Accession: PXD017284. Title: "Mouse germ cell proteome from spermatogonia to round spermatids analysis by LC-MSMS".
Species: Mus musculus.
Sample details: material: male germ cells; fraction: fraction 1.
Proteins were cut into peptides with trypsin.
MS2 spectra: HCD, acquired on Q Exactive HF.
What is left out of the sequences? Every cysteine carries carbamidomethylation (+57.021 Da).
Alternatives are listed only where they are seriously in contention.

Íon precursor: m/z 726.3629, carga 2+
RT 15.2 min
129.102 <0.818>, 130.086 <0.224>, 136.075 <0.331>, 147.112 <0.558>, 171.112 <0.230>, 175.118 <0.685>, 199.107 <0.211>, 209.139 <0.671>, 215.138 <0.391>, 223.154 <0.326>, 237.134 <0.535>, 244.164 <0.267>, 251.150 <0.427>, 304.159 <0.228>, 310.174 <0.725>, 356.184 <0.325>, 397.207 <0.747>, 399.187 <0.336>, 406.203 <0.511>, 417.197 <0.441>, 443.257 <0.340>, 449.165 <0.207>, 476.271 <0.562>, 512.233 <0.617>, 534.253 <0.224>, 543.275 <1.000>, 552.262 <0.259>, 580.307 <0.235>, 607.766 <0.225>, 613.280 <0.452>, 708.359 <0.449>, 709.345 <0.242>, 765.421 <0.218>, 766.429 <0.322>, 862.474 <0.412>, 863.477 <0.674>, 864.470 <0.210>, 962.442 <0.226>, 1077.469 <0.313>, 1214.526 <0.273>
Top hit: APSQPPSPTREER
ID confidence: 60%
Other possibilities: KVKAM(+15.99)EVDTEER picked at isotope +1 - 15%; other - 25%
The evidence is split between these peptides.
Precursor neutral mass: 1450.711 Da
Labelled peaks for the leading candidate:
129.102 <0.818> [?], 130.086 <0.224> [?], 136.075 <0.331> [?], 147.112 <0.558> [?], 171.112 <0.230> [?], 175.118 <0.685> [y1], 199.107 <0.211> [?], 209.139 <0.671> [?], 215.138 <0.391> [?], 223.154 <0.326> [?], 237.134 <0.535> [?], 244.164 <0.267> [?], 251.150 <0.427> [?], 304.159 <0.228> [y2], 310.174 <0.725> [?], 356.184 <0.325> [?], 397.207 <0.747> [?], 399.187 <0.336> [?], 406.203 <0.511> [?], 417.197 <0.441> [?], 443.257 <0.340> [?], 449.165 <0.207> [?], 476.271 <0.562> [?], 512.233 <0.617> [?], 534.253 <0.224> [?], 543.275 <1.000> [?], 552.262 <0.259> [?], 580.307 <0.235> [?], 607.766 <0.225> [?], 613.280 <0.452> [?], 708.359 <0.449> [?], 709.345 <0.242> [?], 765.421 <0.218> [?], 766.429 <0.322> [?], 862.474 <0.412> [?], 863.477 <0.674> [?], 864.470 <0.210> [?], 962.442 <0.226> [?], 1077.469 <0.313> [?], 1214.526 <0.273> [?]